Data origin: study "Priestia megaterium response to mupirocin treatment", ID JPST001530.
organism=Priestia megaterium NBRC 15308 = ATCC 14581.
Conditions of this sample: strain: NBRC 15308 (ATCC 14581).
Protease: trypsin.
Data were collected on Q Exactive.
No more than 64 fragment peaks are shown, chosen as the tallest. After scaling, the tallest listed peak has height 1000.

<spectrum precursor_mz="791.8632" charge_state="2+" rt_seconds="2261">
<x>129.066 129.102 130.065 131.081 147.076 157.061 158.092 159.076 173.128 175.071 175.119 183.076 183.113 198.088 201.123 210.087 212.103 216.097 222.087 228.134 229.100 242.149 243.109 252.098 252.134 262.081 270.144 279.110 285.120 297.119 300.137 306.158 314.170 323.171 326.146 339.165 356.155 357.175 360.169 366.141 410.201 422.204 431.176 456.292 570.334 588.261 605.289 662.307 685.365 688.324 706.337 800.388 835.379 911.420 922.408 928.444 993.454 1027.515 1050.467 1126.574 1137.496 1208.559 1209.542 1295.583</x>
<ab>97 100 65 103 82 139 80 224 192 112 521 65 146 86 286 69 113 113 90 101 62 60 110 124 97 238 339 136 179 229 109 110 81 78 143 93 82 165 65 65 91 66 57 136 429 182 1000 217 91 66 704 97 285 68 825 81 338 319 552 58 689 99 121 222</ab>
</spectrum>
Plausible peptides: {"SSISASGASETPMAMR": "99%"}
Mods: none
Elemental formula: C62H107N19O25S2
Monoisotopic mass: 1581.7127 Da
Mass error: -0.5 ppm
Intensity explained: 65%
Bond coverage: 11 of 15
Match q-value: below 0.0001
Organism: Priestia megaterium
Residues the ladder does not order: S4-A5, P12-A14
Assignments:
129.066 → internal GA
131.081 → internal SA-CO
147.076 → a2
157.061 → b2-H2O
158.092 → y1-NH3
159.076 → internal SA
173.128 → internal SI-CO
175.071 → b2
175.119 → y1
183.113 → internal SI-H2O
198.088 → internal ASG-H2O
201.123 → internal SI
216.097 → internal ASG
229.100 → internal PM
270.144 → b3-H2O
300.137 → internal PMA
306.158 → y2
357.175 → b4-H2O
360.169 → y3-NH3
431.176 → internal PMAM
588.261 → y5-NH3
605.289 → y5
688.324 → y6-H2O
706.337 → y6
835.379 → y7
922.408 → y8
993.454 → y9
1050.467 → y10
1137.496 → y11
1295.583 → y13